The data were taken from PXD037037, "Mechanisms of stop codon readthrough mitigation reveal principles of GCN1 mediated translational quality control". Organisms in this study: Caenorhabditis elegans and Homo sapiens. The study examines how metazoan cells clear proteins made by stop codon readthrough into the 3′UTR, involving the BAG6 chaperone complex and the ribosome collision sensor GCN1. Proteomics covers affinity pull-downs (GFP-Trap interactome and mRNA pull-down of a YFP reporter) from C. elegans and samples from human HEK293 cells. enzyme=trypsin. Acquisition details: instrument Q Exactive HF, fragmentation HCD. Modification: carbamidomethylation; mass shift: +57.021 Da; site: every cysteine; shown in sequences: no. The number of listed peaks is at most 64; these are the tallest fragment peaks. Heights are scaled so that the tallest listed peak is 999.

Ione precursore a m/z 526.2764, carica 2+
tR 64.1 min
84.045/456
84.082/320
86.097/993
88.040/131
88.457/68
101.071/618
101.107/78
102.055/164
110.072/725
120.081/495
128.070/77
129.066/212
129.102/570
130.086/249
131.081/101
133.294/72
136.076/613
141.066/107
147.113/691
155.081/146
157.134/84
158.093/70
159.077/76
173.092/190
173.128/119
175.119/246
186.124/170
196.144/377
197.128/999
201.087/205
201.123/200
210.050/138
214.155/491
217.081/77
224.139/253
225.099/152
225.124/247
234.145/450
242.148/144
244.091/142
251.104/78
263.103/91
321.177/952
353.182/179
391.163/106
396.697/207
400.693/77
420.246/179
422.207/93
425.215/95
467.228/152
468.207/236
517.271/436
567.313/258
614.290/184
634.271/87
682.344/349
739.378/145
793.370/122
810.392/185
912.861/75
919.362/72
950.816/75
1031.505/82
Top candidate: QLQDFVSSK
Match probability: 0.99
Formula: C46H74N12O16
Mass error: +3.5 ppm
Backbone bonds with an ion: 7 of 8
Order not fixed by the main ion series: Q1-L2
Fragment annotation:
  147.113 y1
  234.145 y2
  321.177 y3
  420.246 y4
  567.313 y5
  682.344 y6
  810.392 y7
  242.148 b2
  129.102 y1-H2O
  130.086 y1-NH3
  793.370 y7-NH3
  396.697 y7-H2O++
  224.139 b2-H2O
  225.124 b2-NH3
  353.182 b3-NH3
  467.228 b4-H2O
  468.207 b4-NH3
  614.290 b5-H2O
  101.071 a1
  214.155 a2
  517.271 p-H2O++
  244.091 internal QD
  263.103 internal DF
  391.163 internal QDF
  84.045 imm Q-NH3
  84.082 imm K-NH3
  86.097 imm L/I
  88.040 imm D
  101.107 imm K
  120.081 imm F